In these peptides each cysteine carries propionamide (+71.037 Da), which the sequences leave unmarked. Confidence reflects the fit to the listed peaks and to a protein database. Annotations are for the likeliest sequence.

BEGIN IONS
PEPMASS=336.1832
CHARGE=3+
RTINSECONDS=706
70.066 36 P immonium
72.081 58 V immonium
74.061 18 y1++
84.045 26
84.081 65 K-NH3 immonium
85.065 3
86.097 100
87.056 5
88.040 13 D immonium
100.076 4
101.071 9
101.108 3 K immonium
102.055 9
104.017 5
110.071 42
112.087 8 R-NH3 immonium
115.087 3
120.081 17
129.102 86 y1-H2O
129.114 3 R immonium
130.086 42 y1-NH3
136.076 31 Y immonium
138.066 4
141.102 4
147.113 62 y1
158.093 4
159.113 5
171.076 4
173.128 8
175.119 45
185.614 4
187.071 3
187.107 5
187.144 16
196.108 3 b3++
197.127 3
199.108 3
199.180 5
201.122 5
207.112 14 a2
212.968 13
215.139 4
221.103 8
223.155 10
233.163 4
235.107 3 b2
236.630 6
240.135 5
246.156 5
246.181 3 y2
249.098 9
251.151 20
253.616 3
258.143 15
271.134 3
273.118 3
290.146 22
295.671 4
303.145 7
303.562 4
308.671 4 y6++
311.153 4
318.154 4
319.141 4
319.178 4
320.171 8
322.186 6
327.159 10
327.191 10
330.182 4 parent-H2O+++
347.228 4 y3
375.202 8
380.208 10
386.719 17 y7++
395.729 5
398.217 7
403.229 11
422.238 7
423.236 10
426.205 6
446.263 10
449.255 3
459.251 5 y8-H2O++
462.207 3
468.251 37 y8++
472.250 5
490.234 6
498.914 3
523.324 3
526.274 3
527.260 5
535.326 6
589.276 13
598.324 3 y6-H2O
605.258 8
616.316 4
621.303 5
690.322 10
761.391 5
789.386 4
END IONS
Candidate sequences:
  AYRPGDTVK - firm
Modifications: none; Monoisotopic mass: 1005.5243 Da; Precursor error: +3.4 ppm; Intensity explained: 43%; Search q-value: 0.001; Observed mass: 1005.528 Da; Stretches of unproven order: P4-D6

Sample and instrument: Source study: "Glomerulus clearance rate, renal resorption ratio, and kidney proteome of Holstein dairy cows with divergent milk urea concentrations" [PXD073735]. Taxon: Bos taurus. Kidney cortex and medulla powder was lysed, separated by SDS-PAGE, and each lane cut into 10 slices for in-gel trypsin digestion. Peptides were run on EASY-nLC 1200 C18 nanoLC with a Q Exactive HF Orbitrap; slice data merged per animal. The sample: strain: German Holstein; material: kidney cortex and medulla; medium: total mixed ration, 15% crude protein. The peptides result from digestion with trypsin. Spectra from Q Exactive HF.